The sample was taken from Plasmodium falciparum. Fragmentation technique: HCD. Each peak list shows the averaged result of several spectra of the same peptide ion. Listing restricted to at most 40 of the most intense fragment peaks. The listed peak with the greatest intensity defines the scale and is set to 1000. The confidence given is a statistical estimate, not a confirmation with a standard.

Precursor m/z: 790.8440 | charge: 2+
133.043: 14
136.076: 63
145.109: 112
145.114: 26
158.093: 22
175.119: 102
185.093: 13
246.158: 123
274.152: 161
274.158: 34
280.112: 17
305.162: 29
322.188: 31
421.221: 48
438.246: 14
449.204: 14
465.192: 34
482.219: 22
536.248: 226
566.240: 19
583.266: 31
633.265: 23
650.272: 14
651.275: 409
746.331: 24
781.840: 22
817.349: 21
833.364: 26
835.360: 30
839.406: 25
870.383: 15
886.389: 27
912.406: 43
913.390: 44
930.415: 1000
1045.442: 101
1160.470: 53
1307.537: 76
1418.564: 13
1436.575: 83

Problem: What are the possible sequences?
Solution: [iTRAQ4plex]-EFDDPSYTC[Carbamidomethyl]FR
Estimated probability: 99%
Not ruled out: none

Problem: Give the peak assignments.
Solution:
m/z 133.043: Imm-C(cam)
m/z 136.076: Imm-Y
m/z 145.109: intact tag
m/z 158.093: y1-17
m/z 175.119: y1
m/z 185.093: internal PS
m/z 246.158: a1
m/z 274.152: b1
m/z 305.162: y2-17
m/z 322.188: y2
m/z 421.221: b2
m/z 449.204: internal PSYT
m/z 465.192: y3-17
m/z 482.219: y3
m/z 536.248: b3
m/z 566.240: y4-17
m/z 583.266: y4
m/z 633.265: b4-18
m/z 651.275: b4
m/z 746.331: y5
m/z 781.840: precursor-18^2+
m/z 817.349: b6-18
m/z 833.364: y6
m/z 835.360: b6
m/z 912.406: y7-18
m/z 913.390: y7-17
m/z 930.415: y7
m/z 1045.442: y8
m/z 1160.470: y9
m/z 1307.537: y10

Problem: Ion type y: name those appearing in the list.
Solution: y1, y2, y3, y4, y5, y6, y7, y8, y9 and y10.

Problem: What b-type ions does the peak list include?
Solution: b1, b2, b3, b4 and b6.